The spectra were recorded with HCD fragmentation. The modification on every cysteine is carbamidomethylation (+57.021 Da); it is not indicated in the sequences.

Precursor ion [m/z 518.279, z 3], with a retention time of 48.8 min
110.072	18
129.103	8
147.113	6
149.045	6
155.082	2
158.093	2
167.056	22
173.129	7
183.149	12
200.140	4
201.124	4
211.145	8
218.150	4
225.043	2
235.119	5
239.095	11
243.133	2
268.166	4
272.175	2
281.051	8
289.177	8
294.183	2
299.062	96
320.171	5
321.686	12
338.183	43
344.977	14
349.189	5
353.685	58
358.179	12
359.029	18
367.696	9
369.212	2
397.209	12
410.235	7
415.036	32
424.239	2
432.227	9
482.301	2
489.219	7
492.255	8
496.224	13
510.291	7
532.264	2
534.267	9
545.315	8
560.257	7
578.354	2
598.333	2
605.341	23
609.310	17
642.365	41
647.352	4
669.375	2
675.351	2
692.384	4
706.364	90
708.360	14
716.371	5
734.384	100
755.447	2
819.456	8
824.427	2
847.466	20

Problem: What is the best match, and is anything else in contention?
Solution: TVHPGLELPLM[+15.9949]MAK, probability 85% / TVHPGLELPLMM[+15.9949]AK, probability 15%
Localization is not certain.

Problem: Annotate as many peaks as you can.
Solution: 147.113 y1, 218.150 y2, 349.189 y3, 496.224 y4, 609.310 y5, 706.364 y6, 353.685 y6++, 819.456 y7, 201.124 b2, 338.183 b3, 492.255 b5, 605.341 b6, 734.384 b7, 367.696 b7++, 847.466 b8, 424.239 b8++, 129.103 y1-H2O, 200.140 y2-H2O, 432.227 y4-CH4SO, 545.315 y5-CH4SO, 642.365 y6-CH4SO, 321.686 y6-CH4SO++, 755.447 y7-CH4SO, 320.171 b3-H2O, 716.371 b7-H2O, 173.129 a2, 155.082 internal PG, 183.149 internal LP-CO, 211.145 internal LP, 235.119 internal HP, 243.133 internal LE, 268.166 internal PGL, 358.179 internal PLM[+15.9949], 397.209 internal PGLE, 489.219 internal PLM[+15.9949]M, 510.291 internal PGLEL, 560.257 internal PLM[+15.9949]MA, 110.072 immonium H